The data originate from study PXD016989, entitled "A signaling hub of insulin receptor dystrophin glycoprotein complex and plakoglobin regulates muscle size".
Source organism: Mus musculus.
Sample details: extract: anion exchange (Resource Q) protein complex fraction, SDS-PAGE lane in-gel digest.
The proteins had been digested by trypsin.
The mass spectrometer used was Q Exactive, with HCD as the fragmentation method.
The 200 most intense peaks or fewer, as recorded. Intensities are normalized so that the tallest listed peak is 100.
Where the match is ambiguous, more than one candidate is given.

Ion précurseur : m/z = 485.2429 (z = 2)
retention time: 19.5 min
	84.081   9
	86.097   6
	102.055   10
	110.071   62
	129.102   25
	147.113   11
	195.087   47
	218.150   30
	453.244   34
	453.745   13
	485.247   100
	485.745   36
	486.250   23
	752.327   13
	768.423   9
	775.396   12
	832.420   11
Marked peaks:
147.113 y1+
218.150 y2+
775.396 y7+
832.420 y8+
195.087 b2+
752.327 b7+
129.102 y1-H2O+
768.423 y8-CH4SO+
453.244 p-CH4SO++
84.081 imm K-NH3
86.097 imm L/I
102.055 imm E
110.071 imm H
453.745 p-CH4SO++ M+1
Possible identities:
  HGPLM(+15.99)AEAK	98%
Molecular formula: C41H68N12O13S
Monoisotopic mass: 968.4750 Da
Share of listed intensity explained: 65%
Observed mass: 968.471 Da
Residues the ladder does not order: P3-E7